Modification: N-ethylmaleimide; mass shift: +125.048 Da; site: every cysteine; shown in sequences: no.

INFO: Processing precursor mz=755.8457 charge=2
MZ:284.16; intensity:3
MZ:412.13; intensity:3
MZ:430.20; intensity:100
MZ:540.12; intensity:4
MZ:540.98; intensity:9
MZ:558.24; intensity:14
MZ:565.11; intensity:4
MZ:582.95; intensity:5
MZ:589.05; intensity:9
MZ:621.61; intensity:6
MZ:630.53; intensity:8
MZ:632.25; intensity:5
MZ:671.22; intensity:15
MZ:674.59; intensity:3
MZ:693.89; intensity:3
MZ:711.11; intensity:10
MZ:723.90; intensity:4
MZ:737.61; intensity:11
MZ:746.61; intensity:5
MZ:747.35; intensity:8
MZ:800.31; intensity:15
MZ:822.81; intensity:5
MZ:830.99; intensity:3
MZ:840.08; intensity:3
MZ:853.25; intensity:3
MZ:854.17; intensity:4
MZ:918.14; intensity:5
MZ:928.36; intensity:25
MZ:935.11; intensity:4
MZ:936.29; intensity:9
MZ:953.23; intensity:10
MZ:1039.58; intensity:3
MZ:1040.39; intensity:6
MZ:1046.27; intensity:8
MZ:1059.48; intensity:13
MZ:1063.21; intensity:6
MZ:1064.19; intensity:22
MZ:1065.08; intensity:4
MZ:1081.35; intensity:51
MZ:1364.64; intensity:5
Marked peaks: {"430.20": "y4", "558.24": "y5", "671.22": "y6", "800.31": "y7", "928.36": "y8", "1059.48": "y9", "630.53": "y11++", "582.95": "b5", "711.11": "b6", "840.08": "b7", "953.23": "b8", "1081.35": "b9", "1364.64": "b12", "412.13": "y4-H2O", "540.12": "y5-H2O", "565.11": "b5-H2O", "935.11": "b8-H2O", "936.29": "b8-NH3", "1063.21": "b9-H2O", "1064.19": "b9-NH3", "1065.08": "b9-NH3 isotope"}
First choice: YSSNMQELQPGEK, high
Modified residues: none
Formula: C63H99N17O24S
Share of listed intensity explained: 76%
Cleavages seen: 8 of 12
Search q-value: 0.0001

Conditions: Proteolysis was carried out with trypsin. Fragment spectra were generated by CID and measured on Orbitrap Fusion Lumos. Fragment masses are of low resolution, good to about 0.5 m/z.